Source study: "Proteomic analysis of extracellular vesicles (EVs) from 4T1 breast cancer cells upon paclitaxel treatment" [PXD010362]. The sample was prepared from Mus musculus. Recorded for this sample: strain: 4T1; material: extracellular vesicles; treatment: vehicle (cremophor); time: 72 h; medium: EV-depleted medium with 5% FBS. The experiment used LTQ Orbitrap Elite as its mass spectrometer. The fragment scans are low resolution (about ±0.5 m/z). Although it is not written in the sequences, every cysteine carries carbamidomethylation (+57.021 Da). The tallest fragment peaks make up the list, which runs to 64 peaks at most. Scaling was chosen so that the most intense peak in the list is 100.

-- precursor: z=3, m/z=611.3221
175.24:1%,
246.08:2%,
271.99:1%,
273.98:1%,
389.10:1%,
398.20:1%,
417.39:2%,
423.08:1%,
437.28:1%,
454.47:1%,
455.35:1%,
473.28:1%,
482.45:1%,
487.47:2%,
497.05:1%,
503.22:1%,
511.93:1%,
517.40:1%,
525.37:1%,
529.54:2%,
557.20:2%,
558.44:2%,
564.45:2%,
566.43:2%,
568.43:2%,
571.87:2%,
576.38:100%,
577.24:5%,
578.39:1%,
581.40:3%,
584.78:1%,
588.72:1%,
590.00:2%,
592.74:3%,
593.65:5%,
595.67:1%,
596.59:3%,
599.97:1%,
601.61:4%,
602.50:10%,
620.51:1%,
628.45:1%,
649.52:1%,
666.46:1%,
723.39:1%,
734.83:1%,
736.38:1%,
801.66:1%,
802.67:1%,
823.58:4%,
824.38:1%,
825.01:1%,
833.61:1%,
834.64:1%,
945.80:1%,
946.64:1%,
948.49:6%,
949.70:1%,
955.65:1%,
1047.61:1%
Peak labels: none made
ID: not identified
Neutral mass: 1830.944 Da